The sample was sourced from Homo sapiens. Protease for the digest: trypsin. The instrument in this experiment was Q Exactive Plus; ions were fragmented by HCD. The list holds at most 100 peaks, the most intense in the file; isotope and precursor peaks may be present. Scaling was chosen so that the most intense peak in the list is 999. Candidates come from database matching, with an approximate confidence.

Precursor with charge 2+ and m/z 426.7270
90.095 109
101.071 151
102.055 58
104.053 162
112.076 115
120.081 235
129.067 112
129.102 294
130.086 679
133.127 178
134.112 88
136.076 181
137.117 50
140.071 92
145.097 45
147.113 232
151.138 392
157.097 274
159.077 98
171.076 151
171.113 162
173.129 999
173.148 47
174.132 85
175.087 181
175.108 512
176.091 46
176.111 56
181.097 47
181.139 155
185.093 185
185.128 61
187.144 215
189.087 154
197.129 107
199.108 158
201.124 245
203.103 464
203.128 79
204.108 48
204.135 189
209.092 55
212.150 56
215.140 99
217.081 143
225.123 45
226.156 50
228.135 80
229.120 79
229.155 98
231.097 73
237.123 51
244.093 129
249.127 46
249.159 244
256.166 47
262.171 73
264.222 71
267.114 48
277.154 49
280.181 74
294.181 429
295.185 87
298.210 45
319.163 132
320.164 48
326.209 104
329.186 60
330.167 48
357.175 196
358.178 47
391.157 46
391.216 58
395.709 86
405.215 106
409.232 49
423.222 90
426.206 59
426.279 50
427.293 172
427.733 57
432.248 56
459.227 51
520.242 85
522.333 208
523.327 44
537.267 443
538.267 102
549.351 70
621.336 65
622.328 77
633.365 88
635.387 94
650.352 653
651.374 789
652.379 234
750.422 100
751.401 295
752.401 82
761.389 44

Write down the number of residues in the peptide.
The peptide is 7 residues long.

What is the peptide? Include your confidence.
#1 TTLNEFK (99%)

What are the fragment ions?
147.11 y1, 294.18 y2, 423.22 y3, 537.27 y4, 650.35 y5, 751.40 y6, 203.10 b2, 129.10 y1-18, 130.09 y1-17, 277.15 y2-17, 405.22 y3-18, 520.24 y4-17, 185.09 b2-18, 175.11 a2, 357.18 LNE internal, 102.06 imm E, 120.08 imm F, 176.11 a2+i, 204.11 b2+i, 295.19 y2+i, 358.18 LNE internal+i, 538.27 y4+i, 752.40 y6+i

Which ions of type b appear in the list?
b2.

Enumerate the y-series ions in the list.
y1, y2, y3, y4, y5 and y6.

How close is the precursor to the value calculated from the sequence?
The error is +0.7 ppm, given a calculated m/z of 426.7267.